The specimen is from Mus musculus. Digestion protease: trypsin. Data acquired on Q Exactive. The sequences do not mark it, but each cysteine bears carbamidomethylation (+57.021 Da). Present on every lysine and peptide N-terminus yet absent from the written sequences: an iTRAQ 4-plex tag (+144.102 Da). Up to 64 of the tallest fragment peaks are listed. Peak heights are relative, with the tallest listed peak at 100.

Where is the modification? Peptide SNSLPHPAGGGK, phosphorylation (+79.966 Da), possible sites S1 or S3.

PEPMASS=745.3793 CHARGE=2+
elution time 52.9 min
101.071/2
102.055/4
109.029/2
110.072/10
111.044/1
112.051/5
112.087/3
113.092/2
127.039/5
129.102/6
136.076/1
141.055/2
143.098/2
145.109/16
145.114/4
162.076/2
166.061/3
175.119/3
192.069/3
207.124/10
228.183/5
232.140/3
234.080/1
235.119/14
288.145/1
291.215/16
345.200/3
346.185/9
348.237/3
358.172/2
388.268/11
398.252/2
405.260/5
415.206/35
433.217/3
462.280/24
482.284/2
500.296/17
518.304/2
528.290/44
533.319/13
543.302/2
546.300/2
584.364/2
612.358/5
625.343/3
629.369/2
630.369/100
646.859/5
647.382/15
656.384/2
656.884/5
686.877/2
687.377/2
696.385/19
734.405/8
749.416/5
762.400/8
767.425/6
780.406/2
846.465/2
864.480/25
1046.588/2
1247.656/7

S3 accounts for b1 at 232.140 and b2 at 346.185, which S1 cannot do. The modification sits at S3, so the peptide is SNS[+79.9663]LPHPAGGGK.

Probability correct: 0.90
Peak identities: 110.072 immonium H, 145.109 tag ion, 207.124 internal PH-CO, 232.140 b1, 235.119 internal PH, 291.215 y1, 346.185 b2, 348.237 y2, 405.260 y3, 415.206 b3-H3PO4, 462.280 y4, 528.290 b4-H3PO4, 533.319 y5, 625.343 b5-H3PO4, 630.369 y6, 696.385 precursor-H3PO4 2+, 762.400 b6-H3PO4, 767.425 y7, 864.480 y8, 1046.588 y10-H3PO4